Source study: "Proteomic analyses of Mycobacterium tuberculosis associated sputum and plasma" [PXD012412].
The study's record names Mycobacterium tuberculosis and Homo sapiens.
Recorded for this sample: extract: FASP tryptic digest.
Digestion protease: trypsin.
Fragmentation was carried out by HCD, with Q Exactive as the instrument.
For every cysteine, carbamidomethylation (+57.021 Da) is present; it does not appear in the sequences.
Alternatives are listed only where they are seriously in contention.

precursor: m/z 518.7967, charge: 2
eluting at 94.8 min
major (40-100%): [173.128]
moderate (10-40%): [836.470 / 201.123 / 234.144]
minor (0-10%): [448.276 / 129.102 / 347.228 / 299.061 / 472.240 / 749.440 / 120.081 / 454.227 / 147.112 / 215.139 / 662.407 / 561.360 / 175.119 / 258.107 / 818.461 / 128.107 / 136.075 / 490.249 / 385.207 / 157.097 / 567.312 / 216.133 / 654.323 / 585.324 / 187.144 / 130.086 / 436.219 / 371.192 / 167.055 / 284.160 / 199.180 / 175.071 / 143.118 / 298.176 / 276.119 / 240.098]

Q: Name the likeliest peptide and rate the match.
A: SLSSTLTLSK [confident, 99%]

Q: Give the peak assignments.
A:
129.102	y_1-H2O
130.086	y_1-NH3
147.112	y_1
173.128	a_2
175.071	SS internal
187.144	TL-CO internal
201.123	b_2
215.139	TL internal
216.133	y_2-H2O
234.144	y_2
258.107	SST-H2O internal
276.119	SST internal
347.228	y_3
448.276	y_4
561.360	y_5
662.407	y_6
749.440	y_7
818.461	y_8-H2O
836.470	y_8